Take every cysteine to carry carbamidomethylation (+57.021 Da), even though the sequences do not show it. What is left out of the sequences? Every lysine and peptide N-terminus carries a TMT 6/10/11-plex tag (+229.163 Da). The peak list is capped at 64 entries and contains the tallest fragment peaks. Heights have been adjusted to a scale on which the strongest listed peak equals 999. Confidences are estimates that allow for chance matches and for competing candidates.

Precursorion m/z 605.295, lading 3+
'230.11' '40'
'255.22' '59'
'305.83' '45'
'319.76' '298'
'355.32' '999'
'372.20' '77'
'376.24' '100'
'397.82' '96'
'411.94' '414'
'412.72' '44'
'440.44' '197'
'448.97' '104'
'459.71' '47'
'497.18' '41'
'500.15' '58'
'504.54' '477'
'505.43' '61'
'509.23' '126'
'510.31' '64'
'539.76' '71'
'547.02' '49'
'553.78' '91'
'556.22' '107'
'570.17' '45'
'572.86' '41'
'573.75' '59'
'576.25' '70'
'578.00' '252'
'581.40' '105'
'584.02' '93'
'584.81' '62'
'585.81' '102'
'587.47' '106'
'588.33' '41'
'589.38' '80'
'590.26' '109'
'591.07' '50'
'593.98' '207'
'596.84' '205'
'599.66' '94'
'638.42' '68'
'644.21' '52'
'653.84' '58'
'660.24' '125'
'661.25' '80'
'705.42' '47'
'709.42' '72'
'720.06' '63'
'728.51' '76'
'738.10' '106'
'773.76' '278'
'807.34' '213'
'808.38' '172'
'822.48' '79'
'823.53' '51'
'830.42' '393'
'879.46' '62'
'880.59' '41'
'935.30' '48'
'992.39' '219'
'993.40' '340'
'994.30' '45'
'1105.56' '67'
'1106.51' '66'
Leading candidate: AAHEALGQFCCALH, 99%
PTMs: only the fixed ones
Monoisotopic mass: 1812.8602 Da
Explained intensity: 55%
Backbone bonds with an ion: 11 of 13
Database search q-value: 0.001
Protein: Importin-4 (IPO4, Q8TEX9)
Location: 716-729
Protein's organism: Homo sapiens
Observed mass: 1812.863 Da
Peptide ends: one end was not made by the enzyme
Order not shown by the fragments: A1-A2, L13-H14
Fragment matches: 255.22 b3^2, 319.76 b4^2, 355.32 b5^2, 372.20 b2, 411.94 b6^2, 440.44 b7^2, 500.15 y4, 504.54 b8^2, 509.23 b3, 578.00 b9^2, 599.66 parent-H2O^3, 638.42 b4, 660.24 y5, 709.42 b5, 738.10 b11^2, 773.76 b12^2, 807.34 y6, 822.48 b6, 823.53 b6 M+1, 879.46 b7, 880.59 b7 M+1, 935.30 y7, 992.39 y8, 1105.56 y9

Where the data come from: Organism of origin: Homo sapiens. Recorded for this sample: run type: fraction series; strain: Jurkat; material: cells; health: T-cell acute lymphoblastic leukemia cell line; time: 4 hours; tmt channels: vehicle (DMSO) x3, ALV1 1 µM, ALV2 1 µM; fraction: 1. Proteolysis: trypsin. Note that the data were acquired on Orbitrap Fusion Lumos with CID fragmentation. Fragments were measured at unit resolution, so match them within 0.5 m/z.